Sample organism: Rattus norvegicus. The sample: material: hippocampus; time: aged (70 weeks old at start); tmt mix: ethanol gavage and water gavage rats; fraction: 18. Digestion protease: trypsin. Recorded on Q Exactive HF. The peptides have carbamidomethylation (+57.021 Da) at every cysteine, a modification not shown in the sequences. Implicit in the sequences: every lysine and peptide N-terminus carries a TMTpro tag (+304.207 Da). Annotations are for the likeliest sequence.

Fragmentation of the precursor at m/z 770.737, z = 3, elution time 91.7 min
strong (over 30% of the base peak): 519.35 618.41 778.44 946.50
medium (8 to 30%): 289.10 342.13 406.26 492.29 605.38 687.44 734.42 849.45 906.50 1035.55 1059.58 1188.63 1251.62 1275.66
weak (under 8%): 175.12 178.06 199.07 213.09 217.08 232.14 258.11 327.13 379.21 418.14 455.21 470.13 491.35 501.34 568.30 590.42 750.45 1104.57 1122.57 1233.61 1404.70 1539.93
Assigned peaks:
m/z 175.12: y_1 +R
m/z 232.14: y_2 +G
m/z 379.21: y_3 +F
m/z 492.29: y_4 +L
m/z 605.38: y_5 +L
m/z 734.42: y_6 +E
m/z 849.45: y_7 +D
m/z 946.50: y_8 +P
m/z 1059.58: y_9 +L
m/z 1188.63: y_10 +E
m/z 1275.66: y_11 +S
m/z 1404.70: y_12 +E
m/z 406.26: b_1 +T
m/z 519.35: b_2 +I
m/z 618.41: b_3 +V
m/z 778.44: b_4 +C
m/z 906.50: b_5 +Q
m/z 1035.55: b_6 +E
m/z 1122.57: b_7 +S
m/z 1251.62: b_8 +E
m/z 501.34: b_2-18
m/z 1104.57: b_7-18
m/z 1233.61: b_8-18
m/z 491.35: a_2
m/z 590.42: a_3
m/z 750.45: a_4
m/z 199.07: internal ES-18
m/z 213.09: internal PD
m/z 217.08: internal ES
m/z 258.11: internal QE
m/z 289.10: internal CQ
m/z 342.13: internal PDE
m/z 418.14: internal CQE
m/z 455.21: internal ELPD
m/z 568.30: internal PDELL
Candidate sequences:
#1 TIVCQESELPDELLFGR - firm, 99%
Calculated monoisotopic mass: 2309.1898 Da; Share of listed intensity explained: 95%; Cleavages seen: 16 of 16; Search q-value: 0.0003; Observed mass: 2309.189 Da; Stretches of unproven order: none